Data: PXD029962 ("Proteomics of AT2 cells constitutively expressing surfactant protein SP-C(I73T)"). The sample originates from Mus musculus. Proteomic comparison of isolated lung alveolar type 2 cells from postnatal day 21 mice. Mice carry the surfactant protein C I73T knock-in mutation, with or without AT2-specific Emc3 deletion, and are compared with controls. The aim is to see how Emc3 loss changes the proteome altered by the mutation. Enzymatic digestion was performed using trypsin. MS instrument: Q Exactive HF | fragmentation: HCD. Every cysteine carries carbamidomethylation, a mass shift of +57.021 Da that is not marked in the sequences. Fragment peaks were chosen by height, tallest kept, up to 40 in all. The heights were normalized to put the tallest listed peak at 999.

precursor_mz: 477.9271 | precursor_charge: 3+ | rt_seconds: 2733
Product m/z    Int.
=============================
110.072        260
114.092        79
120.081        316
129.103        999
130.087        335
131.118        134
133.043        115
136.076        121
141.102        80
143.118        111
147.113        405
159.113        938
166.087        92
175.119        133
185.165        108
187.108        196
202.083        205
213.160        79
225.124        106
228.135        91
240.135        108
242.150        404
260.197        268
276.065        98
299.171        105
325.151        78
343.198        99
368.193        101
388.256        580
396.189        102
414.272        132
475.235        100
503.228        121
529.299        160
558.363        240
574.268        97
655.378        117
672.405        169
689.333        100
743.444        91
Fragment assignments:
y1-H2O 129.103
a2 159.113
y4 388.256
y1 147.113
int IGA 242.150
y1-NH3 130.087
y2 260.197
y6 558.363
b2 187.108
y7 672.405
b5 529.299
b4 414.272
int KVDC 503.228
y7-NH3 655.378
Imm-C(cam) 133.043
int GIGA 299.171
b6 689.333
int KVD 343.198
int DC 276.065
int GIG 228.135
y8 743.444
Call: SVKVDCANGIGALK
Posterior probability: 99%
Molecular formula: C60H106N18O20S; Mass error: +3.0 ppm; Explained intensity: 71%; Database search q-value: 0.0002; Protein: Phosphoacetylglucosamine mutase (Pgm3, Q9CYR6); Protein positions: 207-220; Stretches of unproven order: S1-V2, K3-V4, G9-I10, G11-A12